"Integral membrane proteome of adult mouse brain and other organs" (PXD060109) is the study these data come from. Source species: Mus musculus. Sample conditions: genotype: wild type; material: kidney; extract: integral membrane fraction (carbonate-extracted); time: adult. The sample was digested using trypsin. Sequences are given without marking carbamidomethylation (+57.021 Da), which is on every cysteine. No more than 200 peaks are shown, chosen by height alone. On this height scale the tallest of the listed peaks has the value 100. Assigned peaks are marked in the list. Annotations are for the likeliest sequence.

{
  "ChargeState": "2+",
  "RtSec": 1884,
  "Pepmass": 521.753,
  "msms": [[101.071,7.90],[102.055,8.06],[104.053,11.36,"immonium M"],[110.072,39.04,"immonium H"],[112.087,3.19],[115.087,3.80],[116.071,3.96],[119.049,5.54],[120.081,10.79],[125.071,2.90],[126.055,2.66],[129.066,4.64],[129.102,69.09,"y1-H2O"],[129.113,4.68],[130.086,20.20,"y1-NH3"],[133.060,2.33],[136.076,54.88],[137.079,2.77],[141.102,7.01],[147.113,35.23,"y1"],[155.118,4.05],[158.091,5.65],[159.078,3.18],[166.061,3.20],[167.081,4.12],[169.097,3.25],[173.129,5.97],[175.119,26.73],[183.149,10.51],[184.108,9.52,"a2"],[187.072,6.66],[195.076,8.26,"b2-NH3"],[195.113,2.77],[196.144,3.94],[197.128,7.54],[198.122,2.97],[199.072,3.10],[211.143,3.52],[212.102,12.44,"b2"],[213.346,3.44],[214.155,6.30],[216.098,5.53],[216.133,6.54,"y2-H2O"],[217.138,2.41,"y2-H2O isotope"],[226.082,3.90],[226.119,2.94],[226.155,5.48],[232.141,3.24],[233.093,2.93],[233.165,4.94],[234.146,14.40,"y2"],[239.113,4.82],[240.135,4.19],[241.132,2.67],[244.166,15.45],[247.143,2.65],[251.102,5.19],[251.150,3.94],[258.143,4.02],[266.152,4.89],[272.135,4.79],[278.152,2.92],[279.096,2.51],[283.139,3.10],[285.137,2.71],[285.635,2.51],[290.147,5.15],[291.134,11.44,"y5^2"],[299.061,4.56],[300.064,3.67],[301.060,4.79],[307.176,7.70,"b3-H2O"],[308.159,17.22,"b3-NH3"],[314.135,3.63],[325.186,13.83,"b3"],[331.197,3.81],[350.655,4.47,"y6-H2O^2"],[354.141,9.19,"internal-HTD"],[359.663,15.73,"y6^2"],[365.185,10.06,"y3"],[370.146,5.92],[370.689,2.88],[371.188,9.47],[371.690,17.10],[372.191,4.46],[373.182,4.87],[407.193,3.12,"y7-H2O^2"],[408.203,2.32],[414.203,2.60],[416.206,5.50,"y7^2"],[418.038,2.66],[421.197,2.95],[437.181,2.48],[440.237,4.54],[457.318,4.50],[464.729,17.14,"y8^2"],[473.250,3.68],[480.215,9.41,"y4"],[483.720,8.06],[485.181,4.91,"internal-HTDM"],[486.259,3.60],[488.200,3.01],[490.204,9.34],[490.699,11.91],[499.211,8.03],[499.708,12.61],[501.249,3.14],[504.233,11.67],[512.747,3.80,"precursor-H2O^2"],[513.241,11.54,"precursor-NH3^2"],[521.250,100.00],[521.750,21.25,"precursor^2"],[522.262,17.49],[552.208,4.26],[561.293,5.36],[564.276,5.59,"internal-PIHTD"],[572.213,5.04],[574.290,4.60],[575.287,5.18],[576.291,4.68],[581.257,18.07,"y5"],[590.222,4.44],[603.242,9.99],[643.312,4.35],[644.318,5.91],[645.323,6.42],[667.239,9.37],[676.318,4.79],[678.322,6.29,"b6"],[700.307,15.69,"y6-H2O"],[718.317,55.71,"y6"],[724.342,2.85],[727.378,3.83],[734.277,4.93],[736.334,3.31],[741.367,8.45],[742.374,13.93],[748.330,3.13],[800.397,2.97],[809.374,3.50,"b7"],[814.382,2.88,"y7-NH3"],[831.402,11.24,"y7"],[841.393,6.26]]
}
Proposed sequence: NPIHTDMSK - secure
Monoisotopic mass: 1041.4913 Da | Taxon: Mus musculus | Stretches of unproven order: none